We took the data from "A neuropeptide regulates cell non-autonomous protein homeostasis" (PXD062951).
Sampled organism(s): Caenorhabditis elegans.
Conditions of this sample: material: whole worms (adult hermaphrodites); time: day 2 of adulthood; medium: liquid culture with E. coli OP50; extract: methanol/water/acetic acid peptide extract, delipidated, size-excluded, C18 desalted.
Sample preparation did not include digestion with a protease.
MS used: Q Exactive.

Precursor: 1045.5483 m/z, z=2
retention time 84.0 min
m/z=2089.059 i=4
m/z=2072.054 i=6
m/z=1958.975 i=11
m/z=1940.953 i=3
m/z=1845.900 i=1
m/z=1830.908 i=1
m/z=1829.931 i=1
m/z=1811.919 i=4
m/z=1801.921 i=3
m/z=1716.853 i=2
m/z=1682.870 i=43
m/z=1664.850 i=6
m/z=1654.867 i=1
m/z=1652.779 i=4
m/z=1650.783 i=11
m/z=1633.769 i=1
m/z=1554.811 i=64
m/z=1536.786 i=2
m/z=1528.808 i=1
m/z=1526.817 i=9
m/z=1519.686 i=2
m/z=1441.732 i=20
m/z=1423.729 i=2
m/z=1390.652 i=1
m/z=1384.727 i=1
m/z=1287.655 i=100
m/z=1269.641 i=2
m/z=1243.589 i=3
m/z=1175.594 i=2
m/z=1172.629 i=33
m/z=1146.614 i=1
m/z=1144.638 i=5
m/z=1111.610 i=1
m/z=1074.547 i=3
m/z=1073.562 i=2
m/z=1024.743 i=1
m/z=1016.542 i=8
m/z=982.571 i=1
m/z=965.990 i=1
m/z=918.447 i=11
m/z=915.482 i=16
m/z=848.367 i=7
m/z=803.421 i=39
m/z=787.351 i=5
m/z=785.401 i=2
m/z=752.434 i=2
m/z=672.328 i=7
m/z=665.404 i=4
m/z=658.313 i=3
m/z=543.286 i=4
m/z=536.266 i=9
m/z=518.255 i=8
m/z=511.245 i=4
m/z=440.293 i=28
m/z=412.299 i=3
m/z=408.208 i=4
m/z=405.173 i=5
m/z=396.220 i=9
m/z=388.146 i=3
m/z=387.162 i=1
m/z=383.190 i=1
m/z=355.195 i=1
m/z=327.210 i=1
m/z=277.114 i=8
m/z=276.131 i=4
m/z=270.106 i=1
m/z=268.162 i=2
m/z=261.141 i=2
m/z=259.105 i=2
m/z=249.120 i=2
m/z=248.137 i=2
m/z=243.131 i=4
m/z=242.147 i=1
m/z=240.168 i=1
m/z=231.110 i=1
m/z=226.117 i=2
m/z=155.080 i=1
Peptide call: GRIIPQSYTGVDPGIQFEL
Probability correct: 0.99
Next best: none
Mods: none; Formula: C95H148N24O29; Calculated mass: 2089.0844 Da; Error: -1.1 ppm; Explained intensity: 85%; Cleavages seen: 13 of 18; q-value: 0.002; Source protein: Neuropeptide-Like Protein (nlp-99, O44858); Organism: Caenorhabditis elegans; Order not shown by the fragments: G1-I3, P5-Q6, Y8-T9, P13-G14
Marked peaks: 155.080 internal PG, 226.117 internal PQ, 242.147 internal IQ, 243.131 y2-H2O+, 248.137 internal QF-CO, 249.120 internal FE-CO, 259.105 internal FE-H2O, 261.141 y2+, 268.162 internal PGI, 270.106 internal DPG, 276.131 internal QF, 277.114 internal FE, 327.210 b3+, 383.190 internal DPGI, 387.162 internal QFE-H2O, 396.220 internal PGIQ, 405.173 internal QFE, 408.208 y3+, 412.299 a4+, 440.293 b4+, 518.255 y4-H2O+, 536.266 y4+, 543.286 internal PGIQF, 665.404 b6+, 672.328 internal PGIQFE, 752.434 b7+, 803.421 y7+, 918.447 y8+, 1016.542 b9+, 1073.562 b10+, 1144.638 a11+, 1172.629 b11+, 1269.641 b12-H2O+, 1287.655 b12+, 1423.729 b14-H2O+, 1441.732 b14+, 1526.817 a15+, 1554.811 b15+, 1633.769 y15-NH3+, 1650.783 y15+, 1654.867 a16+, 1664.850 b16-H2O+, 1682.870 b16+, 1811.919 b17-H2O+, 1829.931 b17+, 1940.953 b18-H2O+, 1958.975 b18+